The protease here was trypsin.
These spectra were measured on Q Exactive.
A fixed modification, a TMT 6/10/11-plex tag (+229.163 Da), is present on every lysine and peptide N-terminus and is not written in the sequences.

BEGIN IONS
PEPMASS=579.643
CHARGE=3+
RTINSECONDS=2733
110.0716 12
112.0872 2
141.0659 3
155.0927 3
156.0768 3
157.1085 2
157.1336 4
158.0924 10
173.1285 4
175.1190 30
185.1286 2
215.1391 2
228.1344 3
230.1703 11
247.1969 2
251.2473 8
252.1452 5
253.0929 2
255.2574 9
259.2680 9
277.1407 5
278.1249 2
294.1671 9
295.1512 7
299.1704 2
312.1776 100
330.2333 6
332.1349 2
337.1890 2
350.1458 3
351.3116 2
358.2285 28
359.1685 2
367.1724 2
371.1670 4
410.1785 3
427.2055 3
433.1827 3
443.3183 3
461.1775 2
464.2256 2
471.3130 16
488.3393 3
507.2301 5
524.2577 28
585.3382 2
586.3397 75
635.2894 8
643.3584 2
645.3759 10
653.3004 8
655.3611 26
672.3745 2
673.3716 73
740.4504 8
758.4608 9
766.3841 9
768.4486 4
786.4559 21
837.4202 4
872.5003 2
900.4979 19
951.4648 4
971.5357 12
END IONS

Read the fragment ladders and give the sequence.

The precursor m/z of 579.643 at charge 3+ translates to a neutral mass of 1735.907 Da.

y series read C-terminus first; origin at water plus a proton (19.018):
y1 175.1190: +156.1012 = R
y2 312.1776: +137.0586 = H
y3 427.2055: +115.0279 = D
y4 524.2577: +97.0522 = P
y5 653.3004: +129.0427 = E
y6 766.3841: +113.0837 = L/I
y7 837.4202: +71.0361 = A
y8 951.4648: +114.0446 = N
Last y ion to MH+: 785.45 = an unassigned stretch

Take a proton (1.007) as the start and read the b series from the N-terminus:
b1 358.2285: +357.2212 = Q with the terminal +229.16
b2 471.3130: +113.0845 = L/I
b3 586.3397: +115.0267 = D
b4 673.3716: +87.0319 = S
b5 786.4559: +113.0843 = L/I
b6 900.4979: +114.0420 = N
b7 971.5357: +71.0378 = A

The sequence assigned to this spectrum is QLDSINALEPDHR, and its computed mass is 1735.906 Da. The steps do not tell L from I, so the letters chosen there are not shown by the ladders.

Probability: 99%
Marked peaks: {"immonium H": 110.0716, "immonium R-NH3": 112.0872, "y1-H2O": 157.1085, "internal AL-CO": 157.1336, "y1-NH3": 158.0924, "y1": 175.1190, "internal AL": 185.1286, "internal IN": 228.1344, "cleaved tag": 230.1703, "internal DH": 253.0929, "y2-H2O": 294.1671, "y2-NH3": 295.1512, "internal INA": 299.1704, "y2": 312.1776, "a1": 330.2333, "internal PDH": 350.1458, "b1": 358.2285, "y3-NH3": 410.1785, "y3": 427.2055, "a2": 443.3183, "b2": 471.3130, "y4-NH3": 507.2301, "y4": 524.2577, "b3": 586.3397, "y5-H2O": 635.2894, "a4": 645.3759, "y5": 653.3004, "b4-H2O": 655.3611, "b4": 673.3716, "a5": 758.4608, "y6": 766.3841, "b5-H2O": 768.4486, "b5": 786.4559, "y7": 837.4202, "a6": 872.5003, "b6": 900.4979, "y8": 951.4648, "b7": 971.5357}